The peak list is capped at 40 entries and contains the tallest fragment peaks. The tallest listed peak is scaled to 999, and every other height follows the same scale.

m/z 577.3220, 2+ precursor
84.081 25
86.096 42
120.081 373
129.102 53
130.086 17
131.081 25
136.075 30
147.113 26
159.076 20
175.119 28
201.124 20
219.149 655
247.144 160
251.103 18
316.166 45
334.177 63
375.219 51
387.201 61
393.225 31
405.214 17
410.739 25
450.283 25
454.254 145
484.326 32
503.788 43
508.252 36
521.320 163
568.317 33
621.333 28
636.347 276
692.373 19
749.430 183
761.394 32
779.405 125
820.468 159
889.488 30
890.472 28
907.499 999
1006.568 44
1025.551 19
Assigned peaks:
  147.113 y1 +K
  450.283 y3 +FR
  521.320 y4 +A
  636.347 y5 +D
  749.430 y6 +I
  375.219 y6^2
  820.468 y7 +A
  410.739 y7^2
  907.499 y8 +S
  454.254 y8^2
  1006.568 y9 +V
  503.788 y9^2
  247.144 b2 +FV
  334.177 b3 +S
  405.214 b4 +A
  129.102 y1-H2O
  130.086 y1-NH3
  889.488 y8-H2O
  890.472 y8-NH3
  316.166 b3-H2O
  387.201 b4-H2O
  219.149 a2
  568.317 precursor-H2O^2
  131.081 internal SA-CO
  159.076 internal SA
  84.081 imm. K-NH3
  86.096 imm. L/I
  120.081 imm. F
ID: FVSAIDAFRK, 0.99
Modified residues: none; Molecular formula: C54H84N14O14; Monoisotopic mass: 1152.6291 Da; Error: +0.3 ppm; Bonds covered: 8 of 9; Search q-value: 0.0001; Protein: Rhodanese-like domain-containing protein 4A, chloroplastic (KIW84_033341, A0A9D4Y0E4); Location: 126-135; Order taken from the database: F8-R9

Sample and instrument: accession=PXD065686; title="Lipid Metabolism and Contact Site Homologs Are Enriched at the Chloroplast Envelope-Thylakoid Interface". The analysed material came from Lathyrus oleraceus. The enzyme used for digestion was trypsin. Note that the instrument was Orbitrap Eclipse.